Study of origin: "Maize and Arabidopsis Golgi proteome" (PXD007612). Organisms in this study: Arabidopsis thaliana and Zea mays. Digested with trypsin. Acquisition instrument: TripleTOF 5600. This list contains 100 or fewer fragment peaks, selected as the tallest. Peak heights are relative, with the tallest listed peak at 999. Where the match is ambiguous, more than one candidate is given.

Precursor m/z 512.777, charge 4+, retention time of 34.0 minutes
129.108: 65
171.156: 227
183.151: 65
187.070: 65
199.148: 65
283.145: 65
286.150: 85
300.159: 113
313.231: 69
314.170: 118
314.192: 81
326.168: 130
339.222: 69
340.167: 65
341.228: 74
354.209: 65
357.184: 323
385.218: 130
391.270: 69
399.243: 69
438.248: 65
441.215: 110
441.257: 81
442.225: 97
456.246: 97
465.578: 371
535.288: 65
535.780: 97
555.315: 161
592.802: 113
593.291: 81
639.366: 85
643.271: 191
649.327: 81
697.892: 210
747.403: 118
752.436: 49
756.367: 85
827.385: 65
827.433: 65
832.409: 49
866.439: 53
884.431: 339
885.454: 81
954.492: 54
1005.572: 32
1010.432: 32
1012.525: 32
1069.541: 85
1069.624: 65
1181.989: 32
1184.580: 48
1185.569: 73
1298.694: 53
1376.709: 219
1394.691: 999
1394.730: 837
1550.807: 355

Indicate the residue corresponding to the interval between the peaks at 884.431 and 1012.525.
The gap comes to 128.094. The residue that fits is lysine (K), residue mass 128.095.

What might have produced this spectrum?
VVDALGVPIDGKGALSDHER (firm)

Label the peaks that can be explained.
  171.156 a2
  187.070 int(DA)
  199.148 b2
  286.150 y2-H2O
  300.159 int(DAL)
  314.170 b3
  326.168 int(PID)
  357.184 y10(3+)
  385.218 b4
  441.215 y3
  465.578 y13(3+)
  535.288 y10(2+)
  555.315 b6
  592.802 y11(2+)
  643.271 y5
  649.327 y12(2+)
  747.403 y14(2+)
  756.367 y6
  827.385 y7
  832.409 y16(2+)
  866.439 y8-H2O
  884.431 y8
  1012.525 y9
  1069.541 y10
  1184.580 y11
  1376.709 y13-H2O
  1394.691 y13
  1550.807 y15

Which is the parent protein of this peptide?
ATP synthase subunit alpha, mitochondrial (ATPA, P05494, Zea mays), residues 109 to 128 (not unique: other genes encoding it, 5).

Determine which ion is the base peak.
m/z 1394.691 is y13: the last 13 residues (PIDGKGALSDHER), charge 1+.

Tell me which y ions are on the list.
y3, y5, y6, y7, y8, y9, y10, y11, y12, y13, y14, y15 and y16.

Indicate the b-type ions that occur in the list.
b2, b3, b4 and b6.